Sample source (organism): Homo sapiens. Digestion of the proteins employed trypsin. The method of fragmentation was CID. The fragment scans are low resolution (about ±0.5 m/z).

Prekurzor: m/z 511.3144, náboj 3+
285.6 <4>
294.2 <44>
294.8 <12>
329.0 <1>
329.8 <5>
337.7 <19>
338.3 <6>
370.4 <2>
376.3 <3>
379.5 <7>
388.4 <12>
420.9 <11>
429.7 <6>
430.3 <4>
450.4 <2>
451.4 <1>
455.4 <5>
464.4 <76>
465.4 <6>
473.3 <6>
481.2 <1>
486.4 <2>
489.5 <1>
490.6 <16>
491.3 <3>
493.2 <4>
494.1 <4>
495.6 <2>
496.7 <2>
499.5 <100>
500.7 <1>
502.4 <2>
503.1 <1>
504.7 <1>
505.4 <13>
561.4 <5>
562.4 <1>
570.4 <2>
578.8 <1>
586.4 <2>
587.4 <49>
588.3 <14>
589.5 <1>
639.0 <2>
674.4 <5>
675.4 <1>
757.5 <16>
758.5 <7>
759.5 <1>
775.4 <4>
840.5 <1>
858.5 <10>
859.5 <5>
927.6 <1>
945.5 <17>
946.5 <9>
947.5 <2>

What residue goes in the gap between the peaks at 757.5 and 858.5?
Observed 101.0, residue mass 101.0, matched to threonine (T).

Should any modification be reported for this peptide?
Yes, list a TMT 6/10/11-plex tag on the N-terminus and a TMT 6/10/11-plex tag on K10.

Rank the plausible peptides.
(+229.16)-AFLPVTSPNK(+229.16)
Chance of being right: 99%

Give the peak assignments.
294.2 y3²⁺, 337.7 y4²⁺, 376.3 y1, 388.4 y5²⁺, 420.9 b6-H2O²⁺, 464.4 b7-H2O²⁺, 505.4 prec-H2O³⁺, 561.4 b3, 562.4 b3 iso1, 587.4 y3, 588.3 y3 iso1, 674.4 y4, 675.4 y4 iso1, 757.5 b5, 775.4 y5, 858.5 b6, 859.5 b6 iso1, 945.5 b7, 946.5 b7 iso1

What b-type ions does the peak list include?
b3, b5, b6 and b7.

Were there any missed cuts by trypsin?
None present.

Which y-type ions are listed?
y1, y3, y4 and y5.

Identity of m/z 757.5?
Identity of m/z 757.5: b5 - the first 5 residues (AFLPV), charge 1+.